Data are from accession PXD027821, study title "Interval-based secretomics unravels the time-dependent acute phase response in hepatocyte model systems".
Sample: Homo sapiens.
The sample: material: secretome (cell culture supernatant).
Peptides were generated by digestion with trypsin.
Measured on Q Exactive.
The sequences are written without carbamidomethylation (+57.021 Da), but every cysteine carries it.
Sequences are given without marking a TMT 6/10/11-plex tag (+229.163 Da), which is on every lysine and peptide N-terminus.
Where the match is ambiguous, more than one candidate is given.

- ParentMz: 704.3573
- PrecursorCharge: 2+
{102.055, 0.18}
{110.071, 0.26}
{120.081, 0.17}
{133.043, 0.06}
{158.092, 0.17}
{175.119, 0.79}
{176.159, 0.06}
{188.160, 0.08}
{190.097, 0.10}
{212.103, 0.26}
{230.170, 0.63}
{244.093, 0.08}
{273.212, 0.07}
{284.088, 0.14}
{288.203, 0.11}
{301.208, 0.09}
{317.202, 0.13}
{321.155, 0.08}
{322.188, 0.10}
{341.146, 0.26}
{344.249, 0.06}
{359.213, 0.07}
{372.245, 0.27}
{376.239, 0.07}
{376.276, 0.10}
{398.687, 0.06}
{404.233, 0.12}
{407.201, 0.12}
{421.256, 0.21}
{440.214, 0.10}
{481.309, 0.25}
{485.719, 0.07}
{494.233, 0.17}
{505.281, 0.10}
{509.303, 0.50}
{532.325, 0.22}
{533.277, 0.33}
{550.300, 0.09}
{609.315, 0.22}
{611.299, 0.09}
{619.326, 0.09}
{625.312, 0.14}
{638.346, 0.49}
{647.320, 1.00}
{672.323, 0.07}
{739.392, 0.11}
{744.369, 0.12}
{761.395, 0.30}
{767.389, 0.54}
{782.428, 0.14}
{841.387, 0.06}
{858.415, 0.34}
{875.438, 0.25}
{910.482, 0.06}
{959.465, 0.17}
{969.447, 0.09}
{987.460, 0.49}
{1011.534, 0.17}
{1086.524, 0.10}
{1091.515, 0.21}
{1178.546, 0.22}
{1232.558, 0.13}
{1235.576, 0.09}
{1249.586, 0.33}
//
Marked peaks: 175.12 -> y1 +R, 322.19 -> y2 +F, 421.26 -> y3 +V, 550.30 -> y4 +E, 761.40 -> y6 +PN, 875.44 -> y7 +N, 1091.52 -> y9 +SE, 317.20 -> b1 +S, 404.23 -> b2 +S, 533.28 -> b3 +E, 647.32 -> b4 +N, 744.37 -> b5 +P, 858.42 -> b6 +N, 987.46 -> b7 +E, 1086.52 -> b8 +V, 158.09 -> y1-NH3, 494.23 -> y8-NH3(2+), 841.39 -> b6-NH3, 969.45 -> b7-H2O, 376.24 -> a2, 505.28 -> a3, 619.33 -> a4, 959.47 -> a7, 212.10 -> int NP, 244.09 -> int EN, 341.15 -> int ENP, 440.21 -> int PNEV, 102.06 -> E immonium, 120.08 -> F immonium, 230.17 -> whole tag
Best candidate: SSENPNEVFR - secure, 99%
Molecular formula: C57[13C]4H95N16[15N]O21; Calculated mass: 1406.6993 Da; Precursor error: +0.5 ppm; Intensity explained: 56%; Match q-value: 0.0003; Species: Homo sapiens; Neutral mass: 1406.700 Da; Order not fixed by the main ion series: none